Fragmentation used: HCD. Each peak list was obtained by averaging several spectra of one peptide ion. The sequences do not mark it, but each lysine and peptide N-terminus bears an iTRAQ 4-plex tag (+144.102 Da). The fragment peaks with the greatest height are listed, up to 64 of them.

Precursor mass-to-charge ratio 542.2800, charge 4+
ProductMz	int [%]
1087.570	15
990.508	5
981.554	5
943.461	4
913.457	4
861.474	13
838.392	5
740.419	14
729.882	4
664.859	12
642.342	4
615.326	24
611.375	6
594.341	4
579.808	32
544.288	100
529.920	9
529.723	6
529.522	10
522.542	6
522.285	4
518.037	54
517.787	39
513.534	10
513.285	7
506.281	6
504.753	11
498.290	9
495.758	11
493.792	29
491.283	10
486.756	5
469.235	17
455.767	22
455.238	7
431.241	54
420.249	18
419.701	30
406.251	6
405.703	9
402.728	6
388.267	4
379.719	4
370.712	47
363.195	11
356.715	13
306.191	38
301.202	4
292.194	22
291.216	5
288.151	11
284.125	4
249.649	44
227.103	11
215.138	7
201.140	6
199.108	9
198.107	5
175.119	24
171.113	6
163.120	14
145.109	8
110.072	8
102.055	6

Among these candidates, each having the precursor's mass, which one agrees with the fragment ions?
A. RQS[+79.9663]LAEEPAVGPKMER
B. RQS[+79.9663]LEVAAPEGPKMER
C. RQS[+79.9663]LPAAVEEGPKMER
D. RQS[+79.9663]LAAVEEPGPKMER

Candidate B. Match counts for b and y ions: 6 for A, 17 for B, 8 for C and 9 for D.

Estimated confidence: almost certain
Fragment ions: 175.119 (y1) | 402.728 (y5^2) | 861.474 (y6) | 431.241 (y6^2) | 990.508 (y7) | 495.758 (y7^2) | 1087.570 (y8) | 544.288 (y8^2) | 363.195 (y8^3) | 579.808 (y9^2) | 615.326 (y10^2) | 664.859 (y11^2) | 215.138 (b2^2) | 838.392 (b5) | 419.701 (b5^2) | 469.235 (b6^2) | 504.753 (b7^2) | 486.756 (y7-H2O^2) | 498.290 (b3-H3PO4) | 249.649 (b3-H3PO4^2) | 611.375 (b4-H3PO4) | 306.191 (b4-H3PO4^2) | 740.419 (b5-H3PO4) | 370.712 (b5-H3PO4^2) | 420.249 (b6-H3PO4^2) | 455.767 (b7-H3PO4^2) | 981.554 (b8-H3PO4) | 491.283 (b8-H3PO4^2) | 517.787 (prec-H3PO4^4) | 171.113 (int(VA)) | 199.108 (int(PE-CO)) | 227.103 (int(PE)) | 284.125 (int(PEG)) | 102.055 (immonium E) | 145.109 (whole tag) | 518.037 (prec-H3PO4^4 iso1)